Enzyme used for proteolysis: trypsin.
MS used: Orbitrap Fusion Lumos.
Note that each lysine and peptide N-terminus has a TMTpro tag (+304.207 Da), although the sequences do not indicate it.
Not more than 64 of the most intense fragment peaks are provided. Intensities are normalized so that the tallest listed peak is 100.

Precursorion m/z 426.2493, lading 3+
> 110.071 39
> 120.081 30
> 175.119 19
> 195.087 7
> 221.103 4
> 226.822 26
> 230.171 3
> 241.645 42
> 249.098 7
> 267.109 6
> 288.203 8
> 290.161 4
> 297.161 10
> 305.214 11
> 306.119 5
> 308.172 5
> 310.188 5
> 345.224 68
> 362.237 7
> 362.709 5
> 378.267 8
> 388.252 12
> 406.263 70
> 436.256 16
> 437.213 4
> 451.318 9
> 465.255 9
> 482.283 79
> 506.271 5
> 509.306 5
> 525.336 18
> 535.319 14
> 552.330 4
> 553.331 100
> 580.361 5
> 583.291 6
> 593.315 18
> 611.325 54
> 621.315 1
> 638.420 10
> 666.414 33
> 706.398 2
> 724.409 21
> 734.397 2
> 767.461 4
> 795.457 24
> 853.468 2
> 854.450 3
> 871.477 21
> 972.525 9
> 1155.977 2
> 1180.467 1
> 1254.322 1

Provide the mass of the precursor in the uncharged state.
1275.726 Da, where the mass equals 3 times (m/z − 1.00728).

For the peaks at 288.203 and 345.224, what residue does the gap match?
The residue mass of glycine (G) is 57.021, which matches the gap of 57.021.

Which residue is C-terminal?
R (arginine).

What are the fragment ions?
b2 553.331 | y4 482.283 | b1 406.263 | y3 345.224 | y5 611.325 | y4^2 241.645 | immonium H 110.071 | b3 666.414 | immonium F 120.081 | b4 795.457 | y6 724.409 | y7 871.477 | y1 175.119 | a2 525.336 | y5-H2O 593.315 | b2-H2O 535.319 | cleaved tag 305.214 | y5-H2O^2 297.161 | a3 638.420 | y4-NH3 465.255 | a1 378.267 | y2 288.203 | internal HG 195.087 | internal EH-H2O 249.098 | internal EH 267.109 | y6^2 362.709 | internal HGI 308.172 | a4 767.461 | internal LEHG 437.213 | y7-NH3 854.450 | y6-H2O 706.398 | y7-H2O 853.468

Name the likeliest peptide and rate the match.
TFLEHGIR
Probability correct: 99%

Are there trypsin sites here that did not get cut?
No missed sites.

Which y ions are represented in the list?
y1, y2, y3, y4, y5, y6 and y7.

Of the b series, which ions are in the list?
b1, b2, b3 and b4.

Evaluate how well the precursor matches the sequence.
Theoretical m/z 426.2493; mass error 0.0 ppm.